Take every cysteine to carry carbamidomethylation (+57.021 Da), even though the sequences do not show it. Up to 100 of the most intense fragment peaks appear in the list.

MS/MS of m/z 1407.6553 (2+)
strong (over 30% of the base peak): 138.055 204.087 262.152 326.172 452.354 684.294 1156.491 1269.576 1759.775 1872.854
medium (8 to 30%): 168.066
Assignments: 262.152 [y2], 326.172 [int PLD], 684.294 [y6], 1156.491 [y10], 1269.576 [y11], 1759.775 [y15], 1872.854 [y16]
Best match: NAPLDSNMVIFDEVITNQEGSYDSR
Conf.: very likely
Runners-up: -
Modified residues: none
Molecular formula: C119H184N32O45S
Explained intensity: 70%
Bonds covered: 6 of 24
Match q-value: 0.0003

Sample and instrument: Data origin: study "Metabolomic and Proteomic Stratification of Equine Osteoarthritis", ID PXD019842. Taxonomy: Equus caballus. The sample: material: synovial fluid; extract: ProteoMiner depleted. Proteolytic enzyme: trypsin. The instrument was Q Exactive.